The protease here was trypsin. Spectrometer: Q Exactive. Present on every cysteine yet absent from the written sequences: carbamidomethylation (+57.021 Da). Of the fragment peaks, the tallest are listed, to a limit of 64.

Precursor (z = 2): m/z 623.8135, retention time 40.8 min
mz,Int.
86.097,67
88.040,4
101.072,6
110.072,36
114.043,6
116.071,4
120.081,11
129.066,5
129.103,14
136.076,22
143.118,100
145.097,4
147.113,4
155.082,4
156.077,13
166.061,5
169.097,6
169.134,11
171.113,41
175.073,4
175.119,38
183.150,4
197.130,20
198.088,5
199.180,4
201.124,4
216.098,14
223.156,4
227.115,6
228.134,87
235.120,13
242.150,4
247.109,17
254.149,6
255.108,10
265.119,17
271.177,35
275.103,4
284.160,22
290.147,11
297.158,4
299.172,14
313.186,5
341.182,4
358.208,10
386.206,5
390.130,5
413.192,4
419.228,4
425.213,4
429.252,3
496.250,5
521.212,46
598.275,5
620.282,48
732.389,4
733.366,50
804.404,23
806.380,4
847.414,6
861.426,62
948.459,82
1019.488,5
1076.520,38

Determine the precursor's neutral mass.
That works out to 1245.612 Da: (m/z − 1.00728) × 2.

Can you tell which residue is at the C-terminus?
Arginine, i.e. R.

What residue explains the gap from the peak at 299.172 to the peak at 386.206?
The two peaks differ by 87.034; this matches serine (S), residue mass 87.032.

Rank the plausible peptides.
GLGASGALVCADR
Confidence: secure, 99%

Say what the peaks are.
a2 = 143.118 | b3 = 228.134 | y9 = 948.459 | imm(L/I) = 86.097 | y8 = 861.426 | y6 = 733.366 | y5 = 620.282 | y4 = 521.212 | b2 = 171.113 | y11 = 1076.520 | y1 = 175.119 | a4 = 271.177 | y7 = 804.404 | int GAS = 216.098 | b4 = 299.172 | y2 = 290.147 | a5 = 358.208 | int GA-CO = 101.072 | b7-H2O = 496.250 | int GAS-H2O = 198.088 | b5 = 386.206 | y10 = 1019.488 | int GA = 129.066 | int LGA = 242.150 | imm(D) = 88.040 | b6-H2O = 425.213

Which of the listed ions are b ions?
b2, b3, b4 and b5.

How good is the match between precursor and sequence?
The error is -0.9 ppm, given a calculated m/z of 623.8141.